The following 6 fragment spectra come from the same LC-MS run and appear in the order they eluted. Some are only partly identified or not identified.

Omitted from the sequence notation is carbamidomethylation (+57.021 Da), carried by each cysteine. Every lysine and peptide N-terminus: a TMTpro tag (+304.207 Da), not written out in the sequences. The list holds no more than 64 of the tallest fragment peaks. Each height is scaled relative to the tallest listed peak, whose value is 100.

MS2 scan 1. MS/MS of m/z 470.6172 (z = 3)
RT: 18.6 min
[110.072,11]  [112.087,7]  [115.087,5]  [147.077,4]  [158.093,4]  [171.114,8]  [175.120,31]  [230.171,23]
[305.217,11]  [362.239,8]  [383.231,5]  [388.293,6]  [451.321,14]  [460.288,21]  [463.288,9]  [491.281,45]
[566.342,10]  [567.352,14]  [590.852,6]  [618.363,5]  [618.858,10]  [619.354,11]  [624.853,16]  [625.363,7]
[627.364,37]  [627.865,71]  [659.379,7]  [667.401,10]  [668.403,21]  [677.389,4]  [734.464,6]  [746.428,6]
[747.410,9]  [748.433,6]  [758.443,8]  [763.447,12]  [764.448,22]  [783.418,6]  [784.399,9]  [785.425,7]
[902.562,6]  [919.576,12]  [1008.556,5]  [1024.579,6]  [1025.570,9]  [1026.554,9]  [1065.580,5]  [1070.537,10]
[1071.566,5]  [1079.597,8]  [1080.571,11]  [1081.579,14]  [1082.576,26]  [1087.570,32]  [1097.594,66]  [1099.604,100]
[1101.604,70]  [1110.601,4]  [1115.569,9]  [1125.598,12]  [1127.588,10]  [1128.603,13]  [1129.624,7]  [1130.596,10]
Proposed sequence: GEPASGKR - probable
PTMs: only the fixed ones
Mass error: +1.0 ppm
Share of listed intensity explained: 18%
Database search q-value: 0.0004
Protein: Vesicle-fusing ATPase (Nsf, P46460)
Organism: Mus musculus
Measured neutral mass: 1408.830 Da
Peak identities: 491.281 (b2); 175.120 (y1); 460.288 (y6(2+)); 919.576 (y6); 305.217 (tag ion); 463.288 (a2); 362.239 (b1); 659.379 (b4); 785.425 (b6-18); 112.087 (immonium R-17); 734.464 (y4-17); 618.363 (b7(2+)); 158.093 (y1-17)

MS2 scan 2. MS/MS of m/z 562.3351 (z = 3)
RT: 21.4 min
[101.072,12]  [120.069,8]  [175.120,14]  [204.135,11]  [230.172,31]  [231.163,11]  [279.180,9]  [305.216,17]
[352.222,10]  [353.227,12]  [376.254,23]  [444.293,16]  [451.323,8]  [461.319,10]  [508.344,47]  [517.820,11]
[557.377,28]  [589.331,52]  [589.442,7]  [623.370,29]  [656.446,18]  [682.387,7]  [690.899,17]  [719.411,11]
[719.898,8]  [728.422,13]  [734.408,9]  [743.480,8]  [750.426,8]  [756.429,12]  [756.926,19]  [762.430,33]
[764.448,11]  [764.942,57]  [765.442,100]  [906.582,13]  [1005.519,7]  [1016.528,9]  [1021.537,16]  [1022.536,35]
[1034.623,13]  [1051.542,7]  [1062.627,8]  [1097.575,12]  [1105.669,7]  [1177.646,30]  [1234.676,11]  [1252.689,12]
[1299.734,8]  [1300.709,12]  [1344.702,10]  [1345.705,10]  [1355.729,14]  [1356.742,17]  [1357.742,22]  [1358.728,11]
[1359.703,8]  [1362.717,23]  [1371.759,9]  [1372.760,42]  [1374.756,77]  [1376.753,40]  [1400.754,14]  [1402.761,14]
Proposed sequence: RIVSSSQDGK - probable
PTMs: only the fixed ones
Mass error: +4.1 ppm
Share of listed intensity explained: 25%
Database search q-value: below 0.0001
Protein: Guanine nucleotide-binding protein subunit beta-5 (Gnb5, P62881)
Organism: Mus musculus
Measured neutral mass: 1683.983 Da
Peak identities: 589.331 (b8(2+)); 508.344 (y2); 1177.646 (b8); 623.370 (y3); 557.377 (b2-17); 656.446 (b3-17); 305.216 (tag ion); 101.072 (immonium Q); 1234.676 (b9); 231.163 (b1(2+)); 461.319 (b1); 734.408 (y4-17); 743.480 (b4-17); 451.323 (y1); 1062.627 (b7)

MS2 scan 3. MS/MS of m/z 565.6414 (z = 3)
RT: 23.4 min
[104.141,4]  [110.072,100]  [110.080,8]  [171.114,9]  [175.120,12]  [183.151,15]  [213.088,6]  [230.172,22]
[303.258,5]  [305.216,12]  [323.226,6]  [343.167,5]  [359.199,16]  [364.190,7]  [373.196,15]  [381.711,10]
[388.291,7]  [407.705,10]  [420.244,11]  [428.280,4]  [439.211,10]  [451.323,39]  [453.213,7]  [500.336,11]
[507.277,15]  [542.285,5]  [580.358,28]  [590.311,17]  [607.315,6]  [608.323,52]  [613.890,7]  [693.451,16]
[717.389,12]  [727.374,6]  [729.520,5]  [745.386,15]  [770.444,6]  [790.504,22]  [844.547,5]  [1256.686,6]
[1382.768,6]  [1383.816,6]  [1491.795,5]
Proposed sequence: DSTHCPLEK - confident
PTMs: only the fixed ones
Mass error: +4.1 ppm
Share of listed intensity explained: 59%
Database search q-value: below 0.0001
Protein: Vacuolar protein sorting-associated protein 41 homolog (Vps41, Q5KU39)
Organism: Mus musculus
Measured neutral mass: 1693.902 Da
Peak identities: 110.072 (immonium H); 608.323 (b3); 451.323 (y1); 790.504 (y4); 590.311 (b3-18); 693.451 (y3); 373.196 (b4(2+)); 507.277 (b2); 745.386 (b4); 305.216 (tag ion); 717.389 (a4); 420.244 (b1); 364.190 (b4-18(2+)); 453.213 (b5(2+)); 727.374 (b4-18)

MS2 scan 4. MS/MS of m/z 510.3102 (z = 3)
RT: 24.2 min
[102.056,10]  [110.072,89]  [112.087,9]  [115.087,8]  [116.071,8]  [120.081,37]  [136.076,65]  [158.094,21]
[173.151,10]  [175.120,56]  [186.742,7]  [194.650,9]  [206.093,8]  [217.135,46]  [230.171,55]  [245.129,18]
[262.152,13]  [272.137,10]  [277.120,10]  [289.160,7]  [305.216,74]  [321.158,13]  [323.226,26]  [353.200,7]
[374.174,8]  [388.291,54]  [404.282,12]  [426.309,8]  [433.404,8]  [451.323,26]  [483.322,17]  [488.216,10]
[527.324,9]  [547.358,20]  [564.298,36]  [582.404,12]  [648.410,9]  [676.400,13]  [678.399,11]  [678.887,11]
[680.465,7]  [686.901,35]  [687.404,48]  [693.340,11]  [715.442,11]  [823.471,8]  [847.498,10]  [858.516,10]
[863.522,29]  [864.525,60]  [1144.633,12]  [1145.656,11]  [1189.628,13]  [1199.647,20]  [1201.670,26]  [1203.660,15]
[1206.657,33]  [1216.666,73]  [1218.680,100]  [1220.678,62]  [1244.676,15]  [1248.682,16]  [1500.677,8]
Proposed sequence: VKEFQNR - probable
PTMs: only the fixed ones
Mass error: +4.5 ppm
Share of listed intensity explained: 20%
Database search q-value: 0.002
Protein: Aminomethyltransferase, mitochondrial (Amt, Q8CFA2)
Organism: Mus musculus
Measured neutral mass: 1527.909 Da
Peak identities: 305.216 (tag ion); 175.120 (y1); 120.081 (immonium F); 564.298 (y4); 158.094 (y1-17); 483.322 (b3(2+)); 404.282 (b1); 693.340 (y5); 272.137 (y2-17); 102.056 (immonium E); 112.087 (immonium R-17); 289.160 (y2)

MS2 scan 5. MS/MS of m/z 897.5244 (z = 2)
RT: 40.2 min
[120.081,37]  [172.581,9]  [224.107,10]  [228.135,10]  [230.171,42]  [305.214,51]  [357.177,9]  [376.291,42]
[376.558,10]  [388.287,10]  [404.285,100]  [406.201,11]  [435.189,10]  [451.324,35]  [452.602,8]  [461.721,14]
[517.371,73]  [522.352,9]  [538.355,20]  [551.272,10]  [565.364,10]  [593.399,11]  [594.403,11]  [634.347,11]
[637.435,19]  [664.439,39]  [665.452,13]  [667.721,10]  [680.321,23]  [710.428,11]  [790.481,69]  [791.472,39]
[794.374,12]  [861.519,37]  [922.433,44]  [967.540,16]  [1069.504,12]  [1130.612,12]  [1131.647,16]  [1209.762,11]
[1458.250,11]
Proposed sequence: VLFYVDSGSAK - confident
PTMs: only the fixed ones
Mass error: +6.8 ppm
Share of listed intensity explained: 43%
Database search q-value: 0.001
Protein: Complement component C7 (C7, D3YXF5)
Organism: Mus musculus
Measured neutral mass: 1793.034 Da
Peak identities: 404.285 (b1); 517.371 (b2); 305.214 (tag ion); 376.291 (a1); 664.439 (b3); 120.081 (immonium F); 451.324 (y1); 967.540 (y7); 1130.612 (y8); 522.352 (y2)

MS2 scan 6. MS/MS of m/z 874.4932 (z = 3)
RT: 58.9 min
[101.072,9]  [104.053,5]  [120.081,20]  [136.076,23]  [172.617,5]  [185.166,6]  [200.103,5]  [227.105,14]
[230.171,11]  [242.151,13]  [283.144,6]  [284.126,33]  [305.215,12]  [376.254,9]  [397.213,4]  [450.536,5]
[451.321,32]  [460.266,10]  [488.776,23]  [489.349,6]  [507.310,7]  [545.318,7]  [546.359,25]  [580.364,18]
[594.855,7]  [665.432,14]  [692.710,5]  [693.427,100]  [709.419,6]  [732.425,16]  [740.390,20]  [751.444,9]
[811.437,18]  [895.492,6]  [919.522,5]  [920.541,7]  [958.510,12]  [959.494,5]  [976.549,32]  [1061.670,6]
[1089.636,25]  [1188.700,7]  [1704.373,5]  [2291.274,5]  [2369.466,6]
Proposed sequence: ALGFPEGLVIQAYFACEK - possible / ALGFPEGLVLQAYFACEK - possible
Mass alone cannot separate the I and L versions.
Measured neutral mass: 2620.458 Da
Peak identities (top candidate): 693.427 (b4); 284.126 (internal PEG); 976.549 (b7); 451.321 (y1); 1089.636 (b8); 546.359 (b3); 136.076 (immonium Y); 740.390 (y3); 120.081 (immonium F); 811.437 (y4); 580.364 (y2); 227.105 (internal PE); 665.432 (a4); 242.151 (internal IQ); 305.215 (tag ion); 958.510 (y5); 376.254 (b1); 101.072 (immonium Q); 1188.700 (b9); 200.103 (internal QA); 919.522 (b6); 397.213 (y4-18(2+))

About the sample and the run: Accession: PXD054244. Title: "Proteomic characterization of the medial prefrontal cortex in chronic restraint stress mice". Species of origin: Mus musculus. Experimental condition: material: medial prefrontal cortex. Proteins were proteolysed with trypsin. Instrument | Orbitrap Fusion Lumos.